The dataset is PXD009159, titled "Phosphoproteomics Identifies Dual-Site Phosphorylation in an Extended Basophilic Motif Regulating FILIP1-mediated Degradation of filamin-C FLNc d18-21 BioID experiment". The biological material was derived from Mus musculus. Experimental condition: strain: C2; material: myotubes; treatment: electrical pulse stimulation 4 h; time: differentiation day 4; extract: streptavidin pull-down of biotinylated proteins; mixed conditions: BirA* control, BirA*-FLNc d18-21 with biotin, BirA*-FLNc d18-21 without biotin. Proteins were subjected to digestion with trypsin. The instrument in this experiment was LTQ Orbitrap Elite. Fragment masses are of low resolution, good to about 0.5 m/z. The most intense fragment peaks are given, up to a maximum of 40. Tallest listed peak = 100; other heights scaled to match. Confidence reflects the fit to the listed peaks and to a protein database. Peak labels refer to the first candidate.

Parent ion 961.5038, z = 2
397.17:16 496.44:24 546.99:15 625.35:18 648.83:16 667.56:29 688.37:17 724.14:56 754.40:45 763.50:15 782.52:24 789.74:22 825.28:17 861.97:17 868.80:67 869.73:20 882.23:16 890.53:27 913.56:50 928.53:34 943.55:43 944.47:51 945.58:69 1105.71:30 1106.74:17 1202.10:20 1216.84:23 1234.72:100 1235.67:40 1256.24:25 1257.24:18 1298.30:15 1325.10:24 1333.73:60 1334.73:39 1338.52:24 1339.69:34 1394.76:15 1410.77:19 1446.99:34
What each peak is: 1234.72 y10, 868.80 y15(2+), 1333.73 y11, 724.14 y12(2+), 754.40 y6, 1235.67 y10 iso1, 1334.73 y11 iso1, 1446.99 y12, 1105.71 y9, 667.56 y11(2+), 890.53 y7, 496.44 y4, 1216.84 y10-H2O, 789.74 y13(2+), 625.35 y5, 688.37 b7, 825.28 y14(2+), 1106.74 y9 iso1, 397.17 y3, 763.50 b14(2+)
Proposed sequence: GESAMLVENTK(+8.01)EEVIVR(+10.01) (0.99)
Theoretical neutral mass: 1920.9945 Da
Matched intensity: 56%
Bond coverage: 12 of 16
Species: Mus musculus
Measured neutral mass: 1920.993 Da